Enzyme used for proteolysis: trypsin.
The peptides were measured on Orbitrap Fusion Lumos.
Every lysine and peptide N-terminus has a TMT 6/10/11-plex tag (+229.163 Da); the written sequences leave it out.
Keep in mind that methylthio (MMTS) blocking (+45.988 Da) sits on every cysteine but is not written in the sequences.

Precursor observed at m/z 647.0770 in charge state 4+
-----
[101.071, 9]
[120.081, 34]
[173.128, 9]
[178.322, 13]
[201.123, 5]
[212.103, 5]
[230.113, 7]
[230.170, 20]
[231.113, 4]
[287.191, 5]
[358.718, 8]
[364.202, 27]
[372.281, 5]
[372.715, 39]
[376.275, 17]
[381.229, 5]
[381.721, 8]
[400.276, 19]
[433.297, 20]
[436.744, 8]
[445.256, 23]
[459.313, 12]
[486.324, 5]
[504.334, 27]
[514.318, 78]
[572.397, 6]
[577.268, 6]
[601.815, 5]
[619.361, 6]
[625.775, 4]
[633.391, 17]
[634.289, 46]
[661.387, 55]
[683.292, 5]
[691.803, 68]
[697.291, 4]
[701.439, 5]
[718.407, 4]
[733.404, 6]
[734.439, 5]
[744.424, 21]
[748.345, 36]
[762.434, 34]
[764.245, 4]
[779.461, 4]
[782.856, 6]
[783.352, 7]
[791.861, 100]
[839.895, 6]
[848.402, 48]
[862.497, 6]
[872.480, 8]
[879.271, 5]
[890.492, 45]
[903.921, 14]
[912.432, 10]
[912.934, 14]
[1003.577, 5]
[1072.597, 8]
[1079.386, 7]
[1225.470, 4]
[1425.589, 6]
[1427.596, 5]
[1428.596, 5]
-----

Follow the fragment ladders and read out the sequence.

The precursor at m/z 647.0770, charge 4+, has a neutral mass of 2584.279 Da.

Here is the y series, read from the C-terminus and starting from water plus a proton (19.018):
y1 376.275: +357.257 = K(+229.16)
y2 433.297: +57.022 = G
y3 504.334: +71.037 = A
y4 619.361: +115.027 = D
y5 733.404: +114.043 = N
MH+ exceeds the last y ion by 1851.88, corresponding to an unread stretch

b ladder, starting at 1.007 for a proton, read from the N-terminus:
b1 287.191: +286.184 = G with the terminal +229.16
b2 400.276: +113.085 = L/I
b3 514.318: +114.042 = N
b4 661.387: +147.069 = F
b5 762.434: +101.047 = T
b6 890.492: +128.058 = Q
b7 1003.577: +113.085 = L/I

Joining the ladders at b 1003.577 and y 733.404: 849.31 = an unread stretch

These steps get as far as GLNFTQL[849.31]NDAGK, leaving the gaps open. L = Leu or Ile.

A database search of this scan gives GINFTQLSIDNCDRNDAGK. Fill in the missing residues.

SIDNC(+45.99)DR weighs 849.311, for the gap of 849.31.
Its calculated mass is 2584.278 Da, and the precursor gives 2584.279.

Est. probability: 0.99
Assigned peaks: 791.861 -> y12(2+), 514.318 -> b3, 691.803 -> y10(2+), 661.387 -> b4, 848.402 -> y13(2+), 634.289 -> y9(2+), 890.492 -> b6, 748.345 -> y11(2+), 762.434 -> b5, 120.081 -> imm(F), 504.334 -> y3, 445.256 -> y6(2+), 744.424 -> b5-H2O, 230.170 -> tag ion, 433.297 -> y2, 400.276 -> b2, 633.391 -> a4, 376.275 -> y1, 912.934 -> y14(2+) iso1, 903.921 -> y14-NH3(2+), 912.432 -> y14(2+), 101.071 -> imm(Q), 173.128 -> internal LS-CO, 436.744 -> y6-NH3(2+), 1072.597 -> b8-H2O, 872.480 -> b6-H2O, 230.113 -> internal TQ, 783.352 -> y12-NH3(2+), 862.497 -> a6, 782.856 -> y12-H2O(2+), 733.404 -> y5, 619.361 -> y4, 839.895 -> y13-NH3(2+), 577.268 -> y8(2+), 486.324 -> a3, 372.281 -> a2, 212.103 -> internal TQ-H2O, 287.191 -> b1, 201.123 -> internal LS, 1003.577 -> b7, 734.439 -> a5, 683.292 -> y10-NH3(2+), 625.775 -> y9-NH3(2+)